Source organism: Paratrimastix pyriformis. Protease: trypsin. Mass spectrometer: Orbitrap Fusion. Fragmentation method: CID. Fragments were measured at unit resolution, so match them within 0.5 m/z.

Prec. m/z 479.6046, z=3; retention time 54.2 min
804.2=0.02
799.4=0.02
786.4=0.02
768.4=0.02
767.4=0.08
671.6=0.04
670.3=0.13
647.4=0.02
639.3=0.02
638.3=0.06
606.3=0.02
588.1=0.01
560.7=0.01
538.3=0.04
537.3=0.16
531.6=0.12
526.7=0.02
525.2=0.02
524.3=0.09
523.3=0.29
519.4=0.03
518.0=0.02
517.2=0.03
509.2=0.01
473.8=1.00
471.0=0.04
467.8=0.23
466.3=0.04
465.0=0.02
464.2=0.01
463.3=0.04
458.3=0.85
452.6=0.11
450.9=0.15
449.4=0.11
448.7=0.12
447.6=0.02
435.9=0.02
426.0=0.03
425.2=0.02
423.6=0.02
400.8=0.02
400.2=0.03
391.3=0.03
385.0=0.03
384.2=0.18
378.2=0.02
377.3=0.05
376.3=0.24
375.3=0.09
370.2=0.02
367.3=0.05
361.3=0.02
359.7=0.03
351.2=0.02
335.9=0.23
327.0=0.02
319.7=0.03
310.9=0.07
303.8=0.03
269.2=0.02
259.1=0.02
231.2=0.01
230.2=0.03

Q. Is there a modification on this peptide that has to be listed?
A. Yes: a TMT 6/10/11-plex tag on the N-terminus, oxidation on M6 and a TMT 6/10/11-plex tag on K8.

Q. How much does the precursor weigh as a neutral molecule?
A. The expression (m/z − 1.00728) × 3 evaluates to 1435.792 Da.

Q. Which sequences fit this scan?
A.
1. [TMT6plex]-HVATEM[Oxidation]FK[TMT6plex] [99%]

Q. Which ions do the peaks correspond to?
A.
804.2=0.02 unassigned
799.4=0.02 y4
786.4=0.02 unassigned
768.4=0.02 b5+i
767.4=0.08 b5
671.6=0.04 unassigned
670.3=0.13 y3
647.4=0.02 unassigned
639.3=0.02 b4+i
638.3=0.06 b4
606.3=0.02 unassigned
588.1=0.01 unassigned
560.7=0.01 unassigned
538.3=0.04 b3+i
537.3=0.16 b3
531.6=0.12 b7^2
526.7=0.02 unassigned
525.2=0.02 unassigned
524.3=0.09 y2+i
523.3=0.29 y2
519.4=0.03 b3-H2O
518.0=0.02 unassigned
517.2=0.03 unassigned
509.2=0.01 unassigned
473.8=1.00 precursor-H2O^3
471.0=0.04 unassigned
467.8=0.23 unassigned
466.3=0.04 b2
465.0=0.02 unassigned
464.2=0.01 unassigned
463.3=0.04 unassigned
458.3=0.85 unassigned
452.6=0.11 unassigned
450.9=0.15 y5^2
449.4=0.11 unassigned
448.7=0.12 b6-H2O^2
447.6=0.02 unassigned
435.9=0.02 unassigned
426.0=0.03 unassigned
425.2=0.02 unassigned
423.6=0.02 unassigned
400.8=0.02 unassigned
400.2=0.03 y4^2
391.3=0.03 unassigned
385.0=0.03 unassigned
384.2=0.18 b5^2
378.2=0.02 unassigned
377.3=0.05 y1+i
376.3=0.24 y1
375.3=0.09 b5-H2O^2
370.2=0.02 unassigned
367.3=0.05 b1
361.3=0.02 unassigned
359.7=0.03 unassigned
351.2=0.02 unassigned
335.9=0.23 y3^2
327.0=0.02 unassigned
319.7=0.03 b4^2
310.9=0.07 unassigned
303.8=0.03 unassigned
269.2=0.02 b3^2
259.1=0.02 unassigned
231.2=0.01 unassigned
230.2=0.03 unassigned